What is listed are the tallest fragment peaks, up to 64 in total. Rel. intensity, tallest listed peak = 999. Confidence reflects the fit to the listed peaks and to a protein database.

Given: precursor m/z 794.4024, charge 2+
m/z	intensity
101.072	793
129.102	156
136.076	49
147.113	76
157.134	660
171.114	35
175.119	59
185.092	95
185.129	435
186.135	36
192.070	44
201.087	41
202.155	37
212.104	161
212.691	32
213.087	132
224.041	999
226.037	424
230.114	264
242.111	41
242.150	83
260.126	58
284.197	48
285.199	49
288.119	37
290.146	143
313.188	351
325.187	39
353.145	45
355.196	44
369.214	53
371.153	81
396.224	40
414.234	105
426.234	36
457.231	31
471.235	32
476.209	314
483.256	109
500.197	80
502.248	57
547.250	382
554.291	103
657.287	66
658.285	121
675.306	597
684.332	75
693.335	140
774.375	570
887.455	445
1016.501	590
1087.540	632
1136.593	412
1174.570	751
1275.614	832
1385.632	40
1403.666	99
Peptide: ALQTSAELVQAGERD
Confidence: 99%
Mass error: +0.1 ppm; Backbone bonds with an ion: 11 of 14; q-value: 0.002; From protein: Pantothenate synthetase (panC, P52998); Location: 205-219; Precursor neutral mass: 1586.790 Da
Labelled peaks: Imm-Q 101.072, a2 157.134, b2 185.129, int. AE 201.087, int. QT-H2O 212.104, int. QT 230.114, int. TSA-H2O 242.111, int. LQ 242.150, int. TSA 260.126, int. SAE 288.119, y2 290.146, b3 313.188, b4-H2O 396.224, b4 414.234, y4 476.209, b5-H2O 483.256, y5 547.250, b6-H2O 554.291, y6-H2O 657.287, y6-NH3 658.285, y6 675.306, y13-H2O²⁺ 693.335, y7 774.375, y8 887.455, y9 1016.501, y10 1087.540, y11 1174.570, y12 1275.614, y13 1403.666

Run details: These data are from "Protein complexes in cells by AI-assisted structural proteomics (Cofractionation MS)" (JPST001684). Species of origin: Bacillus subtilis subsp. subtilis str. 168. Recorded for this sample: strain: 168. Digestion protease: trypsin. Instrument | Q Exactive.